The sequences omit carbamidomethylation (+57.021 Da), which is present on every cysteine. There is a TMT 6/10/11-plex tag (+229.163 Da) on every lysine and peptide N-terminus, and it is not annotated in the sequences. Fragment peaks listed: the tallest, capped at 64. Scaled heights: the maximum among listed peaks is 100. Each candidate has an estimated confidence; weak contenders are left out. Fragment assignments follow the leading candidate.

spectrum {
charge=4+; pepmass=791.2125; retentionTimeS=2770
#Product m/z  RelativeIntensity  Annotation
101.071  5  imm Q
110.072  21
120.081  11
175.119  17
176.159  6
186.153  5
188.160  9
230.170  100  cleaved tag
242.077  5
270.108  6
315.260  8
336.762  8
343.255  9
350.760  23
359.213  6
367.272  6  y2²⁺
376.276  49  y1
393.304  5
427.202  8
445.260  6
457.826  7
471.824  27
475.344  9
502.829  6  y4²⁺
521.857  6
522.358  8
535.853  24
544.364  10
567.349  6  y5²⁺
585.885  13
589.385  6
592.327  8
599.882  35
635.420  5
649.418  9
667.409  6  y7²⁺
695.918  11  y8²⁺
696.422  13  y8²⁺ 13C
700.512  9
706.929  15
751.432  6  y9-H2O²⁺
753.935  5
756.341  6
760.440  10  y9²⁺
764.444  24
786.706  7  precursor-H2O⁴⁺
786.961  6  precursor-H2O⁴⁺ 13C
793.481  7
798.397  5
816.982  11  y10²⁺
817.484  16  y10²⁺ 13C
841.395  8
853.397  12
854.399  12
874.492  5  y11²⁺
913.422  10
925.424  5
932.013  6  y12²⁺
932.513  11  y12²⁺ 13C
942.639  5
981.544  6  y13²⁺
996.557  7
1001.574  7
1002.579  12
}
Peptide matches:
#1 TKLE[+14.0157]QQVDDLEGSLEQE[+14.0157]KK	favoured
#2 TKLE[+14.0157]QQVDDLEGSLE[+14.0157]QEKK	outside chance
The peaks do not settle the modification site.
Precursor neutral mass: 3160.821 Da

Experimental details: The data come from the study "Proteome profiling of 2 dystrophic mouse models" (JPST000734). Source species: Mus musculus. Experimental condition: strain: C57BL/6 background; material: tibialis anterior muscle; health: mixed: healthy and Duchenne muscular dystrophy models; time: 16 weeks of age; multiplexed genotypes: wild type, mdx, mdx52 (3 mice each); fraction: IEF fraction 46. Peptides were generated by digestion with trypsin. The spectra come from Q Exactive, and fragmentation was by HCD.